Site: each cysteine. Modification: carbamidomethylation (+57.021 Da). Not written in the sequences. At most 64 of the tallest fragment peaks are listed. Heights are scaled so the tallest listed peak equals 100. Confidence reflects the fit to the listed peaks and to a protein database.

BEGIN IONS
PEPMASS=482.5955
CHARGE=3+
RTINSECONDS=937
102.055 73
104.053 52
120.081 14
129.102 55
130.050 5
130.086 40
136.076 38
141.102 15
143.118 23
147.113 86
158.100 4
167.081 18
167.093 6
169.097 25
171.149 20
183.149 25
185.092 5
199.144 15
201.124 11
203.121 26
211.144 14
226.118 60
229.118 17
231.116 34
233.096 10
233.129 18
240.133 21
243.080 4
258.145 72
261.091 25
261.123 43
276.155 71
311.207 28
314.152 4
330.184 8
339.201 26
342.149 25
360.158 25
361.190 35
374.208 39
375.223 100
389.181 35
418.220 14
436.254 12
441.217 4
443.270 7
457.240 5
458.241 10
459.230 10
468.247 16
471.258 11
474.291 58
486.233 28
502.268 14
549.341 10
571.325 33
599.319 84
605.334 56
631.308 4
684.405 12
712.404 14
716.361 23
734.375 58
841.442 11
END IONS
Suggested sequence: YPIPAGIEMVVEK (near certain, 98%)
Modifications: none; Chemical formula: C67H108N14O19S; Monoisotopic mass: 1444.7636 Da; Explained intensity: 84%; Bond coverage: 10 of 12; Protein match: Large ribosomal subunit protein uL6 (rplF, P56034); Location: 115-127; Organism: Helicobacter pylori; Residues whose order the peaks leave open: Y1-P2, A5-G6
Peak identities: 375.223 y3; 147.113 y1; 599.319 b6; 102.055 immonium E; 258.145 y2-18; 276.155 y2; 226.118 internal-PAG; 474.291 y4; 734.375 y6; 605.334 y5; 129.102 y1-18; 104.053 immonium M; 261.123 b2; 130.086 y1-17; 374.208 b3; 136.076 immonium Y; 231.116 internal-MV; 571.325 a6; 203.121 internal-MV-28; 339.201 internal-IPAG; 261.091 internal-EM; 342.149 internal-EMV-18; 183.149 internal-PI-28; 360.158 internal-EMV; 169.097 internal-PA; 716.361 y6-18; 171.149 internal-VV-28; 233.129 a2; 229.118 internal-VE; 468.247 internal-PAGIE; 199.144 internal-VV; 141.102 internal-PA-28; 712.404 b7; 211.144 internal-PI; 684.405 a7; 436.254 internal-PIPAG; 841.442 b8; 471.258 b4; 201.124 internal-VE-28; 459.230 internal-EMVV; 233.096 internal-EM-28; 549.341 internal-PIPAGI; 330.184 internal-MVV; 443.270 a4; 243.080 internal-EM-18

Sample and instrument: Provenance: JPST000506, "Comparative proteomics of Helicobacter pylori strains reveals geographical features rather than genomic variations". The sample: organism: Helicobacter pylori. Proteins were proteolysed with trypsin.